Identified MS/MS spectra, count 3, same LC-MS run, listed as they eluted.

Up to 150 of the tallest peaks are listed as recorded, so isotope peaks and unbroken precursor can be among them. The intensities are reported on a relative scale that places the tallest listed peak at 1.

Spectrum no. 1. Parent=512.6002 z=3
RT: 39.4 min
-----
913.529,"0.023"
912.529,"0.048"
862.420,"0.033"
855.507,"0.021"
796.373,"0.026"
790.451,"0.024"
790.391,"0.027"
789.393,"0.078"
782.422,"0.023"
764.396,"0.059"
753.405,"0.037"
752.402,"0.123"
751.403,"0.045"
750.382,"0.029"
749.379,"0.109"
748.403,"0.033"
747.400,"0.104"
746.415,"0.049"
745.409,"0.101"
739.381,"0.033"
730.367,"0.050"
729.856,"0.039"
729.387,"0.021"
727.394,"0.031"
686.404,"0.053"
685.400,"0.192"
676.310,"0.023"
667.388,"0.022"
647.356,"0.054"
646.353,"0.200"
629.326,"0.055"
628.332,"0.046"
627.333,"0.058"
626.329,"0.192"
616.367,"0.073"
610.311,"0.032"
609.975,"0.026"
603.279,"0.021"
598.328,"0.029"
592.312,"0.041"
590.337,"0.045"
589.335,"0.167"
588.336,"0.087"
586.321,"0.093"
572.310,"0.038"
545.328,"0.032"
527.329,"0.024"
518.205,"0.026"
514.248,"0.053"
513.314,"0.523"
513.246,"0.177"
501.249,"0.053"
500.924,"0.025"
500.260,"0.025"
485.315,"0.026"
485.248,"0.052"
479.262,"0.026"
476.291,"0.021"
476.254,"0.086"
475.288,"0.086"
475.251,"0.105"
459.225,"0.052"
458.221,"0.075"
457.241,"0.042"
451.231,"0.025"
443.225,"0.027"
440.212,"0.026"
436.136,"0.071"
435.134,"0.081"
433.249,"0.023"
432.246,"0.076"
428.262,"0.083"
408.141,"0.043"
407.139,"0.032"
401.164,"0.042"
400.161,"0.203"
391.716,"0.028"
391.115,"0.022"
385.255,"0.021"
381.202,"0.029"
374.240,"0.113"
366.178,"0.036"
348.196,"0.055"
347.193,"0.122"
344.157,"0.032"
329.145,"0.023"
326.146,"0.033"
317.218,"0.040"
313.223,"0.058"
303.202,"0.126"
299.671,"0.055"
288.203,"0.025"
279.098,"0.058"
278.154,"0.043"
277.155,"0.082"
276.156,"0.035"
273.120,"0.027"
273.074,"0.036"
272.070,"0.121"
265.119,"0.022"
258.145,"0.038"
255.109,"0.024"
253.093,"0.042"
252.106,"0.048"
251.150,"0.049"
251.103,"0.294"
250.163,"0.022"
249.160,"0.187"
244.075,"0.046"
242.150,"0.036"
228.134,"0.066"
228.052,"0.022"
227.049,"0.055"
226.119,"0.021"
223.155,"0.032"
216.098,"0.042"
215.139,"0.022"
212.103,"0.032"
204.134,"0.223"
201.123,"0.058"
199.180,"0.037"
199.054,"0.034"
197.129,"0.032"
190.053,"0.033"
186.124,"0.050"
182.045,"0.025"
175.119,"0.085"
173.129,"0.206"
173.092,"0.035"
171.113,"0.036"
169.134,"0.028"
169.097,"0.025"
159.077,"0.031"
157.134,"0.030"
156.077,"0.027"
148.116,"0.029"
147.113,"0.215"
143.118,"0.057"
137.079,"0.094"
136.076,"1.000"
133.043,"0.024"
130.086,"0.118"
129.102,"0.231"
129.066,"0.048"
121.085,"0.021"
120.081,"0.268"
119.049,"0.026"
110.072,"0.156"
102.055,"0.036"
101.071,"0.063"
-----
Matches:
  FDHILYTGNTAVGK, probability 99%
Peak annotations: 147.113 = y1, 204.134 = y2, 303.202 = y3, 374.240 = y4, 475.288 = y5, 589.335 = y6, 646.353 = y7, 747.400 = y8, 400.161 = b3, 626.329 = b5, 789.393 = b6, 129.102 = y1-H2O, 130.086 = y1-NH3, 186.124 = y2-H2O, 572.310 = y6-NH3, 629.326 = y7-NH3, 729.387 = y8-H2O, 730.367 = y8-NH3, 143.118 = internal-AV-CO, 159.077 = internal-TG, 171.113 = internal-AV, 173.092 = internal-TA, 216.098 = internal-NT, 223.155 = internal-HI-CO, 228.134 = internal-AVG, 249.160 = internal-LY-CO, 251.150 = internal-HI, 253.093 = internal-DH, 255.109 = internal-TGN-H2O, 265.119 = internal-YT, 273.120 = internal-TGN, 277.155 = internal-LY, 344.157 = internal-GNTA, 366.178 = internal-DHI, 479.262 = internal-DHIL, 110.072 = immonium H, 120.081 = immonium F, 136.076 = immonium Y, 121.085 = immonium F isotope, 137.079 = immonium Y isotope, 148.116 = y1 isotope, 250.163 = internal-LY-CO isotope, 401.164 = b3 isotope, 476.291 = y5 isotope, 590.337 = y6 isotope, 627.333 = b5 isotope, 628.332 = b5 2nd isotope, 647.356 = y7 isotope, 748.403 = y8 isotope, 790.391 = b6 isotope

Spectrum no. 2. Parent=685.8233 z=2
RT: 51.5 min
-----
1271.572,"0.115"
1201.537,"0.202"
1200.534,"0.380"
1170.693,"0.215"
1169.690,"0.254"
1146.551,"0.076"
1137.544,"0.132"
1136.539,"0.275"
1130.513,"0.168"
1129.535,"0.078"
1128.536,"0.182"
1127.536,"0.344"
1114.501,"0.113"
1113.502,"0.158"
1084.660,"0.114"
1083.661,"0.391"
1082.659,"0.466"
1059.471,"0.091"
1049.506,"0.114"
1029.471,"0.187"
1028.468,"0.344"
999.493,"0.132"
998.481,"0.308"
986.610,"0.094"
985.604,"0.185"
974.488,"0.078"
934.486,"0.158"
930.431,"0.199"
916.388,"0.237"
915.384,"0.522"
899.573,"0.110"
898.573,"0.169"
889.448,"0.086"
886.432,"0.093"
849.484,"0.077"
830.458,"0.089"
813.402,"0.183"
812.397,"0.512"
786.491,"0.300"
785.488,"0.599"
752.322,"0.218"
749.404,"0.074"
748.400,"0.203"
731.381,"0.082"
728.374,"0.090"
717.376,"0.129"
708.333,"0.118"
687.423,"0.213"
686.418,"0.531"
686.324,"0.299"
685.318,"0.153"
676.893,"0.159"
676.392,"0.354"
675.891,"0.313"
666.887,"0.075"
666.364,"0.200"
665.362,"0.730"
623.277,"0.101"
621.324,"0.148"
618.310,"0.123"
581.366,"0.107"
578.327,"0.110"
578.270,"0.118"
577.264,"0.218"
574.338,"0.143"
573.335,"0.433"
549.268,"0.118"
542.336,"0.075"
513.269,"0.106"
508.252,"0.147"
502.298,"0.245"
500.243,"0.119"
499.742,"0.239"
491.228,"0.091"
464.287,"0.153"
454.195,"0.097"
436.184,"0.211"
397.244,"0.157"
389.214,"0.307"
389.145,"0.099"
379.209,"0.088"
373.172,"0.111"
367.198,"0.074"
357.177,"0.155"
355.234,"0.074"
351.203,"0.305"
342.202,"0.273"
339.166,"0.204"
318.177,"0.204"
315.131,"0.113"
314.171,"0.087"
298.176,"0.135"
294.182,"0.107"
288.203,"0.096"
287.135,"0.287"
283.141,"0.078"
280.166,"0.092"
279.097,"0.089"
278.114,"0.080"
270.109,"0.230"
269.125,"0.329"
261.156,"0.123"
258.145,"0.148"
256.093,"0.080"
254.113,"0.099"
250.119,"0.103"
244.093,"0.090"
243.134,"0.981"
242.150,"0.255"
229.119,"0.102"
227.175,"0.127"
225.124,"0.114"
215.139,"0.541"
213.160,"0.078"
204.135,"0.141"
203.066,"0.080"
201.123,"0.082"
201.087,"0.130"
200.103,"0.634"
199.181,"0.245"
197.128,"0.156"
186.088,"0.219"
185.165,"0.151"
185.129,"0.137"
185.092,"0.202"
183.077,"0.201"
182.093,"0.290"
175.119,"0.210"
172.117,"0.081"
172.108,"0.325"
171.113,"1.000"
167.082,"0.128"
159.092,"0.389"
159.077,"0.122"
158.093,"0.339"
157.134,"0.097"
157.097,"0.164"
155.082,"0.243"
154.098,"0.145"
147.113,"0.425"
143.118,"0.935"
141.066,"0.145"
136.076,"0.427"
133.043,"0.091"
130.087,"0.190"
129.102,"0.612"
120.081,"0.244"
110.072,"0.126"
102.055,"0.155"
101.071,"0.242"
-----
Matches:
  VASDWM(+15.99)SNLGFK, probability 99%
Peak annotations: 147.113 = y1, 294.182 = y2, 351.203 = y3, 464.287 = y4, 578.327 = y5, 665.362 = y6, 812.397 = y7, 998.481 = y8, 499.742 = y8++, 1113.502 = y9, 1200.534 = y10, 1271.572 = y11, 171.113 = b2, 258.145 = b3, 373.172 = b4, 129.102 = y1-H2O, 130.087 = y1-NH3, 748.400 = y7-CH4SO, 491.228 = y8-NH3++, 1049.506 = y9-CH4SO, 1136.539 = y10-CH4SO, 143.118 = a2, 389.145 = internal-SDW, 120.081 = immonium F, 159.092 = immonium W, 172.117 = b2 isotope, 500.243 = y8++ isotope, 666.364 = y6 isotope, 749.404 = y7-CH4SO isotope, 813.402 = y7 isotope, 999.493 = y8 isotope, 1114.501 = y9 isotope, 1137.544 = y10-CH4SO isotope, 1201.537 = y10 isotope
Probable second peptide in the scan: QASPSIVIALAGNK, 2+, precursor 684.90. Ions: 200.103 = b2, 261.156 = y2, 287.135 = b3, 318.177 = y3, 389.214 = y4, 502.298 = y5, 573.335 = y6, 686.418 = y7, 785.488 = y8, 898.573 = y9, 985.604 = y10, 1082.659 = y11, 1169.690 = y12

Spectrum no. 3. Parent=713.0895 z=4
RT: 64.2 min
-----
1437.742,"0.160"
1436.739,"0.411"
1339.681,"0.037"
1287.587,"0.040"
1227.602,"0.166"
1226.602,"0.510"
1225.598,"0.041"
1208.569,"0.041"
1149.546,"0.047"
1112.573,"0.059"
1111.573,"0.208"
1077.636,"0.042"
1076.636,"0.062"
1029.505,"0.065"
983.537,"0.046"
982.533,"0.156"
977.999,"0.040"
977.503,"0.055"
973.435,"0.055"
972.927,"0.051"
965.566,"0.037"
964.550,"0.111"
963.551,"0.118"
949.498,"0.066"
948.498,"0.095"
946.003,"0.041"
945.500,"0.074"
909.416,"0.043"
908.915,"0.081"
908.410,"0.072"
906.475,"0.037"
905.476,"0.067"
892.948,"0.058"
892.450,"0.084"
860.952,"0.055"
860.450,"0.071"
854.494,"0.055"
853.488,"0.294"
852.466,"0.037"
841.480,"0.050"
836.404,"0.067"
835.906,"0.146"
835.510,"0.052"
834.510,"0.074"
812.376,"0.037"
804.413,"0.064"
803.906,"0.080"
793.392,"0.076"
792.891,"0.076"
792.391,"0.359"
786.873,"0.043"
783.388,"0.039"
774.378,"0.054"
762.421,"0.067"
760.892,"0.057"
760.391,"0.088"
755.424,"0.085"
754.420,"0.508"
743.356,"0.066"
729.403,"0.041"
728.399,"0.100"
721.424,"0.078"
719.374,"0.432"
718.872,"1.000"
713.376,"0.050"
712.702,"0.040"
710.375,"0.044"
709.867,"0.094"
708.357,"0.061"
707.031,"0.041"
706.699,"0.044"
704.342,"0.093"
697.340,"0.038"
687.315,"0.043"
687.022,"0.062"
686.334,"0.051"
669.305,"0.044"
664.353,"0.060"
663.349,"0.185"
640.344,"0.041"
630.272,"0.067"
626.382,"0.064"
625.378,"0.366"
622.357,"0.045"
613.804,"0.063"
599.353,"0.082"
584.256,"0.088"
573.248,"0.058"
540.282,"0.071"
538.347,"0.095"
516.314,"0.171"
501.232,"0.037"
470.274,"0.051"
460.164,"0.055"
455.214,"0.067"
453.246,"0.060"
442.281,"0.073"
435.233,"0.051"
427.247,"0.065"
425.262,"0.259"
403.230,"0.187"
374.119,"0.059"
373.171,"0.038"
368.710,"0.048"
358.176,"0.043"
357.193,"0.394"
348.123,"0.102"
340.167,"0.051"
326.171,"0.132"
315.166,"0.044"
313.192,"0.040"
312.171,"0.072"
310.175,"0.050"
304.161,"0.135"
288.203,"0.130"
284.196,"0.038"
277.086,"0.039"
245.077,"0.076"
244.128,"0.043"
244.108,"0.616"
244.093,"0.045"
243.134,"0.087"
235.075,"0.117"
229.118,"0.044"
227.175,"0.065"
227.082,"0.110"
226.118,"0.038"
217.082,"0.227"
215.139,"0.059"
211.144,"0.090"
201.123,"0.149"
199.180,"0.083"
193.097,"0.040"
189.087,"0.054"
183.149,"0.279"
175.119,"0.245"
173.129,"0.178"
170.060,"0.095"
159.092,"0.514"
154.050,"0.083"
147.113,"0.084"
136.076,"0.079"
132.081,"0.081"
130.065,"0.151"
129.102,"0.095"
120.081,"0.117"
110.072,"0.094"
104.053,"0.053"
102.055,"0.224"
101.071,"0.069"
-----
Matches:
  DKEQELSEEDKQLQDELEM(+15.99)LVER, probability 90%
Peak annotations: 175.119 = y1, 304.161 = y2, 403.230 = y3, 516.314 = y4, 663.349 = y5, 792.391 = y6, 905.476 = y7, 453.246 = y7++, 1149.546 = y9, 244.128 = b2, 373.171 = b3, 501.232 = b4, 630.272 = b5, 743.356 = b6, 786.873 = b13++, 908.410 = b15++, 599.353 = y5-CH4SO, 774.378 = y6-H2O, 841.480 = y7-CH4SO, 226.118 = b2-H2O, 812.376 = b7-H2O, 101.071 = immonium Q, 102.055 = immonium E, 104.053 = immonium M, 664.353 = y5 isotope, 793.392 = y6 isotope, 906.475 = y7 isotope, 908.915 = b15++ isotope, 909.416 = b15++ 2nd isotope
Probable second peptide in the scan: WGLLSM(+15.99)PIDEEVESLHLR, 3+, precursor 714.03. Ions: 244.108 = b2, 288.203 = y2, 357.193 = b3, 425.262 = y3, 470.274 = b4, 538.347 = y4, 625.378 = y5, 704.342 = b6, 754.420 = y6, 853.488 = y7, 982.533 = y8, 1029.505 = b9, 1111.573 = y9, 1226.602 = y10, 1287.587 = b11, 1339.681 = y11, 1436.739 = y12

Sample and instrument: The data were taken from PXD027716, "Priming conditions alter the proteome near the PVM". The biological source of the sample is Mus musculus. Digestion protease: trypsin. Acquired on Q Exactive HF with HCD.